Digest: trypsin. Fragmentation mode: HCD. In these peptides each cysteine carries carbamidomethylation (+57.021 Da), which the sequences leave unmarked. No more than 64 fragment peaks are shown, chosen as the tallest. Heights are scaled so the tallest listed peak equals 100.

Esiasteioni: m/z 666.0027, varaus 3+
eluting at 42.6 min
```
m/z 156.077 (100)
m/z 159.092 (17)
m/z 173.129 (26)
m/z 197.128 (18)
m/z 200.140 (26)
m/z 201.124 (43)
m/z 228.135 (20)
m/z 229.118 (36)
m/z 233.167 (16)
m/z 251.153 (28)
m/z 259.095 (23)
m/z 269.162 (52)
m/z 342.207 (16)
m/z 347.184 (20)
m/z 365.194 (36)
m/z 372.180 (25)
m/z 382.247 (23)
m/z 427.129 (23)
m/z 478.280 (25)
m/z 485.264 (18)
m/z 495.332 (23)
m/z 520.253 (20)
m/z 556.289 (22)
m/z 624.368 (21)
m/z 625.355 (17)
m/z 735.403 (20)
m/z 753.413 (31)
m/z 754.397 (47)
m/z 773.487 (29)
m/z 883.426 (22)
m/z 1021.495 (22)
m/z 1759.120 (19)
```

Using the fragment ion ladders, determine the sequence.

Taking the precursor at m/z 666.0027 with its charge of 3+, we get a neutral mass of 1994.986 Da.

Starting from water plus a proton (19.018), the y series reads from the C-terminus:
y1 156.077: +137.059 = H
y2 269.162: +113.085 = L/I
y3 382.247: +113.085 = L/I
y4 495.332: +113.085 = L/I
y5 624.368: +129.036 = E
y6 753.413: +129.045 = E
Gap from the last y ion to MH+: 1242.58 = a stretch that the mass alone does not identify

From the N-terminus, the b series, with one proton (1.007) as its origin:
b2 228.135: +227.128 = a gap, perhaps A + R, or L/I + N, or Q + V
b3 365.194: +137.059 = H
b4 478.280: +113.086 = L/I
b5 625.355: +147.075 = F
b6 754.397: +129.042 = E
b7 883.426: +129.029 = E

Between the cleavages of b 883.426 and y 753.413, by the precursor mass: 360.16 = a stretch that the mass alone does not identify

Result: (227.128 Da)HLFEE(360.16 Da)EELLLH, incomplete where a mass is shown. L is written for L/I.

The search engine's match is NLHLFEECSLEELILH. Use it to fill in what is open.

227.128 = NL (calculated 227.127)
360.16 = C[+57.0215]SL (calculated 360.147)
The whole peptide comes to 1994.977 Da, against 1994.986 measured.

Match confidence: 99%
Ion assignments: 156.077 [y1], 173.129 [int SL-CO], 200.140 [a2], 201.124 [int SL], 228.135 [b2], 251.153 [y2-H2O], 259.095 [int EE], 269.162 [y2], 347.184 [b3-H2O], 365.194 [b3], 372.180 [int LEE], 382.247 [y3], 478.280 [b4], 485.264 [int LEEL], 495.332 [y4], 624.368 [y5], 625.355 [b5], 735.403 [y6-H2O], 753.413 [y6], 754.397 [b6], 883.426 [b7]